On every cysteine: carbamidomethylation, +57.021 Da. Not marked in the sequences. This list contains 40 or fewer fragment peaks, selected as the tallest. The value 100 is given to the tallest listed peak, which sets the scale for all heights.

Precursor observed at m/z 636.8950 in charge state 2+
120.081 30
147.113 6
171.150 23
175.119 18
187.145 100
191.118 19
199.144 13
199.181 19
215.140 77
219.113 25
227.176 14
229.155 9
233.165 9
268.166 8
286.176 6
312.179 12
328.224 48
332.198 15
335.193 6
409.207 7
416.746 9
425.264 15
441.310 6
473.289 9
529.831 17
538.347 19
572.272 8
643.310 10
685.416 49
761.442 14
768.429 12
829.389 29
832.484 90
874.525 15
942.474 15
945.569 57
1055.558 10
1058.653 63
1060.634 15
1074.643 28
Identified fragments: y1 +R 175.12 | y2 +H 312.18 | y3 +L 425.26 | y4 +L 538.35 | y5 +F 685.42 | y6 +F 832.48 | y6²⁺ 416.75 | y7 +L 945.57 | y7²⁺ 473.29 | y8 +L 1058.65 | y8²⁺ 529.83 | b2 +TI 215.14 | b3 +L 328.22 | b4 +L 441.31 | a2 187.15 | internal IL-CO 199.18 | internal IL 227.18 | F immonium 120.08
Candidate: TILLFFLLHR
Probability correct: 99%
Chemical formula: C64H101N15O12
Theoretical neutral mass: 1271.7754 Da
Error: +0.0 ppm
Residues the ladder does not order: T1-I2

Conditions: Species of origin: Homo sapiens. The peptide ions were fragmented by HCD.